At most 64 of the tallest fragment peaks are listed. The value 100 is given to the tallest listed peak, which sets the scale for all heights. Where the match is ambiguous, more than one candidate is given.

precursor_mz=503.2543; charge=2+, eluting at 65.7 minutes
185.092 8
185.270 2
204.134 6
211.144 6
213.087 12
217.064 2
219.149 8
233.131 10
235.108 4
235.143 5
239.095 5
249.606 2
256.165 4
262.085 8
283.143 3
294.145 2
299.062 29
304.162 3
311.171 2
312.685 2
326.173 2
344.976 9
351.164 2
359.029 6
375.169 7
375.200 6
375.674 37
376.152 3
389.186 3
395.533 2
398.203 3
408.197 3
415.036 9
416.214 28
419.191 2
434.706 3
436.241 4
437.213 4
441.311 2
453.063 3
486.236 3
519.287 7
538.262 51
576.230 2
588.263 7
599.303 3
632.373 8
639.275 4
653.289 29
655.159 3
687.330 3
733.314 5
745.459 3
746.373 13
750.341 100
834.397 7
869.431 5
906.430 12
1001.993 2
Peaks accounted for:
ion	m/z
y2 +ER	304.16
y3 +A	375.20
y4 +Y	538.26
y5 +D	653.29
y6 +P	750.34
y6(2+)	375.67
y8 +GV	906.43
b3 +VGV	256.17
y6-NH3	733.31
int(PD-CO)	185.09
int(PD)	213.09
int(YA)	235.11
int(PDY)	376.15
int(PDYAE)	576.23
Interpretation: VGVPDYAER, high
Modified residues: none
Formula: C44H68N12O15
Theoretical neutral mass: 1004.4927 Da
Intensity explained: 52%
Protein's organism: Chlorobaculum tepidum
Observed mass: 1004.494 Da
Order not fixed by the main ion series: G2-V3, E8-R9
Looks chimeric with: M[+15.9949]IFYSTTK, 2+, precursor 503.75. Ions: b3 408.20, y4 436.24, y5 599.30, y6 746.37

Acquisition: Sample from Chlorobaculum tepidum TLS. Digest: trypsin. The technique used to fragment the peptides was HCD.